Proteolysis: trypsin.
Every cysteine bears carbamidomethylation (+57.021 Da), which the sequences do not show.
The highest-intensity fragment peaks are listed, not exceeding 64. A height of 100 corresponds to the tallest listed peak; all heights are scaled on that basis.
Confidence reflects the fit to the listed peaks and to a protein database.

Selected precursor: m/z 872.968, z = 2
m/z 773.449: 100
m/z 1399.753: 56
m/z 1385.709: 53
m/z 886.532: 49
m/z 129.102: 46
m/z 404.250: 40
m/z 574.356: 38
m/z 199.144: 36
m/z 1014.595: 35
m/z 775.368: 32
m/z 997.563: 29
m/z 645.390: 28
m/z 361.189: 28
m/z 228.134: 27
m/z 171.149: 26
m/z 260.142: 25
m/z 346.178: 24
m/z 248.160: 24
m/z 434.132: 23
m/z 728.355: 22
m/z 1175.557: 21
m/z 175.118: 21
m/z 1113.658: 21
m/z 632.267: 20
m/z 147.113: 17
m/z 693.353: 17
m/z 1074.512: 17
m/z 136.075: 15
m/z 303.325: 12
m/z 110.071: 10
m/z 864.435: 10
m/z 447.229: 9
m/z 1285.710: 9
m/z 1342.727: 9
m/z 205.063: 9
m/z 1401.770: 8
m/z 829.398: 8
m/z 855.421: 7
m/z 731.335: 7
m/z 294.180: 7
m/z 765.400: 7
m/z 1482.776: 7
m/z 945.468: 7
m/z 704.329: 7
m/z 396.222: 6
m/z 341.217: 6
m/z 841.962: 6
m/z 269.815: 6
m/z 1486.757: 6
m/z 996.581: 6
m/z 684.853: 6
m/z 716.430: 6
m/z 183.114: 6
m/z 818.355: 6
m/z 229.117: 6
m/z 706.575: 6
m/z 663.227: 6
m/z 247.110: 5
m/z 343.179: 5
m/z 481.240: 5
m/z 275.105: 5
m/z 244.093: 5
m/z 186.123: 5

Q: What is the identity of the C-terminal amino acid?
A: Lysine, i.e. K.

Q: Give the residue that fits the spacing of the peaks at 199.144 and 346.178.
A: It works out to 147.034, which fits methionine (M) with oxidation (residue mass 147.035).

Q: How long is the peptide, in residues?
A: 19 residues in total.

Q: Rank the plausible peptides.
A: VVM[+15.9949]GGGDVQLGAAGLGVTK (high)

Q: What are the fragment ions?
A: y(1)-H2O = 129.102, y(1) = 147.113, a(2) = 171.149, b(2) = 199.144, int M[+15.9949]G = 205.063, int VQ = 228.134, int VM[+15.9949] = 247.110, y(2) = 248.160, int VQL = 341.217, b(3) = 346.178, b(5)-CH4SO = 396.222, y(4) = 404.250, y(6) = 574.356, b(7) = 632.267, y(7) = 645.390, y(8) = 716.430, b(8) = 731.335, y(9) = 773.449, y(10) = 886.532, y(11)-H2O = 996.581, y(11)-NH3 = 997.563, y(11) = 1014.595, y(12) = 1113.658, y(14) = 1285.710, y(15) = 1342.727, y(16) = 1399.753

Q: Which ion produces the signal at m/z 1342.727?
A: You are looking at y(15) at m/z 1342.727, which corresponds to the last 15 residues (GGDVQLGAAGLGVTK), charge 1+.